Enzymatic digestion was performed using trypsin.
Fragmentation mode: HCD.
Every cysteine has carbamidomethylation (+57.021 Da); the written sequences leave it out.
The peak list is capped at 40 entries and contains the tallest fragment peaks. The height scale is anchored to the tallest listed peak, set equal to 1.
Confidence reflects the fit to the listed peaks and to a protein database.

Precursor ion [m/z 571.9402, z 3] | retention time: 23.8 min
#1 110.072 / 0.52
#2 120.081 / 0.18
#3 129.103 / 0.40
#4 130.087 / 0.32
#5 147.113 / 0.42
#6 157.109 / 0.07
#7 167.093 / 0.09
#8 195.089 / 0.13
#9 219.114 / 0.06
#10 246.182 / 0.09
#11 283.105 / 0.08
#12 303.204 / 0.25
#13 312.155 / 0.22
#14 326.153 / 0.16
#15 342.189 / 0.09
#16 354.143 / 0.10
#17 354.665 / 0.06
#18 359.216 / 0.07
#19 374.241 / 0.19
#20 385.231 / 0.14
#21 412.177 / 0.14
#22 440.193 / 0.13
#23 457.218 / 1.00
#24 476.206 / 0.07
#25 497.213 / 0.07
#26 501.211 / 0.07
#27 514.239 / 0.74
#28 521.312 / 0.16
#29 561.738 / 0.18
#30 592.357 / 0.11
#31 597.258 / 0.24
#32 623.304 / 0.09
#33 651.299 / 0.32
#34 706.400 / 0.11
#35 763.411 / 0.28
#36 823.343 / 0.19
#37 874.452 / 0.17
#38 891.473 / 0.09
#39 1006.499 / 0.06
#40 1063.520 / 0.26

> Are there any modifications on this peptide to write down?
Nope.

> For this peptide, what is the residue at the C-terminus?
K, lysine.

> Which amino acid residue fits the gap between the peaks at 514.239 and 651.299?
Observed difference: 137.060. Matching residue: histidine (H). Residue mass: 137.059.

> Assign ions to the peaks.
- y1 +K, 147.113
- y2 +V, 246.182
- y3 +G, 303.204
- y4 +A, 374.241
- y5 +F, 521.312
- y8 +GNA, 763.411
- y9 +Q, 891.473
- y10 +D, 1006.499
- y11 +G, 1063.520
- b3 +RGQ, 342.189
- b4 +D, 457.218
- b5 +G, 514.239
- b6 +H, 651.299
- b6²⁺, 326.153
- b7²⁺ +G, 354.665
- b8 +D, 823.343
- b8²⁺, 412.177
- b9²⁺ +Q, 476.206
- b11²⁺ +GN, 561.738
- b12²⁺ +A, 597.258
- y1-H2O, 129.103
- y1-NH3, 130.087
- y9-NH3, 874.452
- b4-NH3, 440.193
- b5-NH3, 497.213
- a6, 623.304
- GH-CO internal, 167.093
- GH internal, 195.089
- AF internal, 219.114
- H immonium, 110.072
- F immonium, 120.081

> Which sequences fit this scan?
RGQDGHGDQGNAFAGVK
Match confidence: near certain

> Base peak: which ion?
It is b4 at m/z 457.218: the first 4 residues (RGQD), charge 1+.

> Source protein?
Keratinocyte proline-rich protein (KPRP, Q5T749), residues 555 to 571.

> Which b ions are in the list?
b3, b4, b5, b6, b7, b8, b9, b11 and b12.

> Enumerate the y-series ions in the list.
y1, y2, y3, y4, y5, y8, y9, y10 and y11.